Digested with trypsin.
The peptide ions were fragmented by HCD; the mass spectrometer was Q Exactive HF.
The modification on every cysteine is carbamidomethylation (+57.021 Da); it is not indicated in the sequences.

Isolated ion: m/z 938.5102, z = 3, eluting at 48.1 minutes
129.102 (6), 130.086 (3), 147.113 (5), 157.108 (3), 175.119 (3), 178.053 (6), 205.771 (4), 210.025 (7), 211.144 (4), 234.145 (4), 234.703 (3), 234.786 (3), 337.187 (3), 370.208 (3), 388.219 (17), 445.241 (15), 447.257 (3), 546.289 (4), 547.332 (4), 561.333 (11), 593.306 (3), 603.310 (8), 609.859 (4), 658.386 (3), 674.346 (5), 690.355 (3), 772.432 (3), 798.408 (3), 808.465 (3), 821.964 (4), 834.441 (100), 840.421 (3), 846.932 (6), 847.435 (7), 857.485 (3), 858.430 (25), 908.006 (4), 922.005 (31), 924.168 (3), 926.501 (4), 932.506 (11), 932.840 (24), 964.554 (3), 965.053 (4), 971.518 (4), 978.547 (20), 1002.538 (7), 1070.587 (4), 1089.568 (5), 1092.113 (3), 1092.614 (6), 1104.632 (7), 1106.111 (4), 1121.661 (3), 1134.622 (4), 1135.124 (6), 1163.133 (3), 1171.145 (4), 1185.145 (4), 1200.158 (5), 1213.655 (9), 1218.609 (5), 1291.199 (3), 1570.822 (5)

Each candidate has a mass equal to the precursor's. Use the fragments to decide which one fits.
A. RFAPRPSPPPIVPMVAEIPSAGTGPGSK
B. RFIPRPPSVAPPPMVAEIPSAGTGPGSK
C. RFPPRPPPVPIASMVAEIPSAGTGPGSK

Answer: B

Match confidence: confident, 99%
Assignments:
y1-H2O 129.102
y1-NH3 130.086
y1 147.113
int IP 211.144
y2 234.145
y4-H2O 370.208
y4 388.219
y5 445.241
y6 546.289
b10++ 561.333
y7 603.310
b11++ 609.859
b12++ 658.386
y8 674.346
b14++ 772.432
y17++ 798.408
b15++ 821.964
y10-H2O 840.421
y18++ 846.932
y18++ M+1 847.435
b16++ 857.485
y10 858.430
b17++ 922.005
precursor-H2O+++ 932.506
precursor-NH3+++ 932.840
y11 971.518
b18++ 978.547
b20++ 1070.587
b10-NH3 1104.632
b21++ 1106.111
b10 1121.661
b22++ 1134.622
b22++ M+1 1135.124
b23++ 1185.145
b24++ 1213.655